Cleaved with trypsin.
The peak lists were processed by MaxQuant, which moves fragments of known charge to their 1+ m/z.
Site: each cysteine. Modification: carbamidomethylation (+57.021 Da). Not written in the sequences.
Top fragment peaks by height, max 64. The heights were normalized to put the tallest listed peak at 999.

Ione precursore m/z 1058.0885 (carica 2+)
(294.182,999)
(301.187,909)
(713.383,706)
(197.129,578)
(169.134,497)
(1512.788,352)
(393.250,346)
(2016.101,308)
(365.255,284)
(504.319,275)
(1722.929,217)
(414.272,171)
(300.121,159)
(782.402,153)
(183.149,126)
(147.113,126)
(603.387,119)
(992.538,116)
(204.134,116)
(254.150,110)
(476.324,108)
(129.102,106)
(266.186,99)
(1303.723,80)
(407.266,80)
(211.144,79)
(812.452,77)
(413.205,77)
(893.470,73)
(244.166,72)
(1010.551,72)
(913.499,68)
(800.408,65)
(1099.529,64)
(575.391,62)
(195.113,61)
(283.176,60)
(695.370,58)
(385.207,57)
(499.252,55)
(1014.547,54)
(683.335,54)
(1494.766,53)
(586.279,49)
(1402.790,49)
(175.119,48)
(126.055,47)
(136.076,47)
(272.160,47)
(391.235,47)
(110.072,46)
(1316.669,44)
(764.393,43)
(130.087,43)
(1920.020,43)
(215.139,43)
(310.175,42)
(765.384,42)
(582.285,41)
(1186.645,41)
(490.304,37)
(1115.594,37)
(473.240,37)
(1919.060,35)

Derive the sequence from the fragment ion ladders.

Neutral mass 2114.162 Da (precursor m/z 1058.0885, 2+).

y ions read from the C-terminal end; the starting point is water plus a proton (19.018):
y1 147.113: +128.095 = K
y2 204.134: +57.021 = G
y3 301.187: +97.053 = P
y4 414.272: +113.085 = L/I
y(n) 713.383: +299.111 = residues not identified by this step
y(n) 812.452: +99.069 = V
y(n) 913.499: +101.047 = T
y(n) 1014.547: +101.048 = T
y(n) 1115.594: +101.047 = T
y(n) 1316.669: +201.075 = tentatively N + S, order unknown
y(n) 1512.788: +196.119 = tentatively P + V, order unknown
y(n) 1722.929: +210.141 = tentatively L/I + P, order unknown
y(n) 1919.060: +196.131 = tentatively P + V, order unknown
y(n) 2016.101: +97.041 = P
Spacing between the final y ion and MH+: 99.07 = V

b series, reading in from the N-terminus, initial value a proton (1.007):
b2 197.129: +196.122 = tentatively P + V, order unknown
b3 294.182: +97.053 = P
b4 393.250: +99.068 = V
b5 490.304: +97.054 = P
b6 603.387: +113.083 = L/I
b(n) 1303.723: +700.336 = residues not identified by this step
b(n) 1402.790: +99.067 = V

What the steps support is VPPVPL[196.119 Da][201.075 Da]TTTV[299.111 Da]LPGK; they leave the rest open. L is written for L/I.

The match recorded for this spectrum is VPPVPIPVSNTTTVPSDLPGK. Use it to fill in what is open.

- PV: calculated 196.121, observed 196.119
- SN: calculated 201.075, observed 201.075
- PSD: calculated 299.112, observed 299.111
The peptide's calculated mass is 2114.162 Da.

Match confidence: 0.99
Peak assignments: 147.113 (y1), 204.134 (y2), 301.187 (y3), 414.272 (y4), 713.383 (y7), 812.452 (y8), 913.499 (y9), 1014.547 (y10), 1115.594 (y11), 1316.669 (y13), 1512.788 (y15), 1722.929 (y17), 1919.060 (y19), 2016.101 (y20), 197.129 (b2), 294.182 (b3), 393.250 (b4), 490.304 (b5), 603.387 (b6), 1303.723 (b13), 1402.790 (b14), 129.102 (y1-H2O), 130.087 (y1-NH3), 283.176 (y3-H2O), 695.370 (y7-H2O), 169.134 (a2), 266.186 (a3), 365.255 (a4), 575.391 (a6), 183.149 (internal PI-CO), 195.113 (internal PP), 211.144 (internal PI), 300.121 (internal PSD), 385.207 (internal TVPS), 391.235 (internal PPVP), 407.266 (internal PVPI), 413.205 (internal PSDL), 499.252 (internal PVSNT), 504.319 (internal PPVPI)